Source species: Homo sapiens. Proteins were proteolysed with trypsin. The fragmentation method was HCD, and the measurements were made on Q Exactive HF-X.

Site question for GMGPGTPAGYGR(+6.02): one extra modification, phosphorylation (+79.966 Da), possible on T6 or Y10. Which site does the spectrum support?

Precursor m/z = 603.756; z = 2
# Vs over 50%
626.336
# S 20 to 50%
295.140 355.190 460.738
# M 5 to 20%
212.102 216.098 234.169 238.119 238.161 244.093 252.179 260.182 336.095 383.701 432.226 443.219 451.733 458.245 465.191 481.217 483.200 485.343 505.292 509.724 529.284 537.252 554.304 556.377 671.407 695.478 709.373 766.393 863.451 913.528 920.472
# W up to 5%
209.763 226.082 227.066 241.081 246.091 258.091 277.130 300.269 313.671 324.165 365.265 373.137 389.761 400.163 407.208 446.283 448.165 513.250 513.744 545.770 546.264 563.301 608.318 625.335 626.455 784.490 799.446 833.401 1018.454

A fit to y4 at 458.245, y5 at 529.284 and y6 at 626.336 is obtained with T6 and not with Y10. The site is T6, and the peptide is written GMGPGT(+79.97)PAGYGR(+6.02).

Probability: 99%
Peaks accounted for: 212.102 = int GPG; 238.161 = y2; 246.091 = b3; 313.671 = y6 2+; 336.095 = int PGT(+79.97); 355.190 = y7-H3PO4 2+; 383.701 = y8-H3PO4 2+; 400.163 = b5; 432.226 = y9-H3PO4 2+; 458.245 = y4; 460.738 = y10-H3PO4 2+; 481.217 = y9 2+; 483.200 = b6-H3PO4; 509.724 = y10 2+; 529.284 = y5; 626.336 = y6; 709.373 = y7-H3PO4; 766.393 = y8-H3PO4; 863.451 = y9-H3PO4; 920.472 = y10-H3PO4; 1018.454 = y10